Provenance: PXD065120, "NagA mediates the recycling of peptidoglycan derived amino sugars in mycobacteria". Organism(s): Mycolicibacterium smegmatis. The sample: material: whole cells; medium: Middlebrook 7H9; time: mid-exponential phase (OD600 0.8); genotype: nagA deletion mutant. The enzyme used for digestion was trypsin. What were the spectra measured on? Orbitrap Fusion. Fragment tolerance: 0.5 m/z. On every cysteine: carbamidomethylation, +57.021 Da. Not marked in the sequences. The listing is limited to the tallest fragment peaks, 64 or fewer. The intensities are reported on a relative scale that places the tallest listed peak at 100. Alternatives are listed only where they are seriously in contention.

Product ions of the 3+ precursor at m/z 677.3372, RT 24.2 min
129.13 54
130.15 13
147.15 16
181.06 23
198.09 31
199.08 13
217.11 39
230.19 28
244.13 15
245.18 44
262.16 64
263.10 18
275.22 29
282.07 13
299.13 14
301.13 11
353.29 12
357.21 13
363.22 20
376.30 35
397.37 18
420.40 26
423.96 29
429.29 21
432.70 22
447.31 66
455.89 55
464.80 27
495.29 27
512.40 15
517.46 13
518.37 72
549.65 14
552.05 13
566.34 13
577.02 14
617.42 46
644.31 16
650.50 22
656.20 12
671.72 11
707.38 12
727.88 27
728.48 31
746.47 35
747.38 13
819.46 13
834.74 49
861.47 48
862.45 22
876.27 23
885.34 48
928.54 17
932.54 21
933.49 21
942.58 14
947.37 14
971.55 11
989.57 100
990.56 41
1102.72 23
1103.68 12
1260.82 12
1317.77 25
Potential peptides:
1) M(+15.99)NTGGVHGSALGADEVAATKK (0.99)
Modified residues: oxidation on M1 | Monoisotopic mass: 2028.9899 Da | Precursor error: -0.0 ppm | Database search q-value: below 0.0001 | Protein: Transketolase (tkt, A0QWY0) | Neutral mass: 2028.990 Da
Fragment annotation:
147.15,y1+
275.22,y2+
376.30,y3+
447.31,y4+
518.37,y5+
617.42,y6+
746.47,y7+
861.47,y8+
932.54,y9+
989.57,y10+
495.29,y10++
1102.72,y11+
552.05,y11++
1260.82,y13+
1317.77,y14+
727.88,y15++
834.74,y18++
885.34,y19++
262.16,b2+
363.22,b3+
357.21,b7++
928.54,b10+
464.80,b10++
549.65,b12++
707.38,b15++
129.13,y1-H2O+
971.55,y10-H2O+
650.50,y14-H2O++
244.13,b2-H2O+
455.89,b10-H2O++
512.40,b11-H2O++
429.29,y4-H2O+ or b9++
671.72,parent-H2O+++
747.38,y7+ 13C
862.45,y8+ 13C
990.56,y10+ 13C
1103.68,y11+ 13C